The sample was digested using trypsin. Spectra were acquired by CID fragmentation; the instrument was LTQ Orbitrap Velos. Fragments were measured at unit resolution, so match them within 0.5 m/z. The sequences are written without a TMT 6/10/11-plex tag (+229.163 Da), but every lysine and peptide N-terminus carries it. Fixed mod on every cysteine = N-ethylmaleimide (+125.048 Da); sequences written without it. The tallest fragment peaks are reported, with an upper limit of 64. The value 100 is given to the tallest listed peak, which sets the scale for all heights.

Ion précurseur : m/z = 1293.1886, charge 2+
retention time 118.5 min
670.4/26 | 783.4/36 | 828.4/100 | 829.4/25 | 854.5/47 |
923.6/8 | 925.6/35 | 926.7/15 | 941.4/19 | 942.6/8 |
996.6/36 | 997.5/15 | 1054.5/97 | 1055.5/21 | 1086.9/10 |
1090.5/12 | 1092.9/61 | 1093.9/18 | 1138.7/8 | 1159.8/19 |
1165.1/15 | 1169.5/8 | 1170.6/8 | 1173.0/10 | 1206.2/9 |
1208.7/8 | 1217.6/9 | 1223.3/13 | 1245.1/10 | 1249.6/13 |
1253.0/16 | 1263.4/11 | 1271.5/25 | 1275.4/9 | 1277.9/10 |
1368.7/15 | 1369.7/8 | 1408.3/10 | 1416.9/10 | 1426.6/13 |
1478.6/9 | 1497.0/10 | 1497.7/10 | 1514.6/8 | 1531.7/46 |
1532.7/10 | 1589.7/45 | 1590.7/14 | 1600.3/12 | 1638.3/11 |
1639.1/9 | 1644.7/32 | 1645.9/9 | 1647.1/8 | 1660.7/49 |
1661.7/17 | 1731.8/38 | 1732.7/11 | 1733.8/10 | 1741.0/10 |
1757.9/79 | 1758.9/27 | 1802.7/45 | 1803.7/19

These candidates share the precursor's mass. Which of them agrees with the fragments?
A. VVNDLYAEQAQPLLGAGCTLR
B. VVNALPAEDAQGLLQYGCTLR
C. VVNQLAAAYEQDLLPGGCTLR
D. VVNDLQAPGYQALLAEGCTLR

Option C, VVNQLAAAYEQDLLPGGCTLR. A count of matched b and y ions gives 0 for A, 1 for B, 19 for C and 0 for D.

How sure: 99%
What each peak is:
m/z 670.4: b4
m/z 783.4: b5
m/z 828.4: y7
m/z 829.4: y7 isotope
m/z 854.5: b6
m/z 923.6: y8-H2O
m/z 925.6: b7
m/z 926.7: b7 isotope
m/z 941.4: y8
m/z 942.6: y8 isotope
m/z 996.6: b8
m/z 997.5: b8 isotope
m/z 1054.5: y9
m/z 1055.5: y9 isotope
m/z 1159.8: b9
m/z 1169.5: y10
m/z 1426.6: y12
m/z 1531.7: b12
m/z 1532.7: b12 isotope
m/z 1589.7: y13
m/z 1590.7: y13 isotope
m/z 1644.7: b13
m/z 1645.9: b13 isotope
m/z 1660.7: y14
m/z 1661.7: y14 isotope
m/z 1731.8: y15
m/z 1732.7: y15 isotope
m/z 1741.0: b14-NH3
m/z 1757.9: b14
m/z 1758.9: b14 isotope
m/z 1802.7: y16
m/z 1803.7: y16 isotope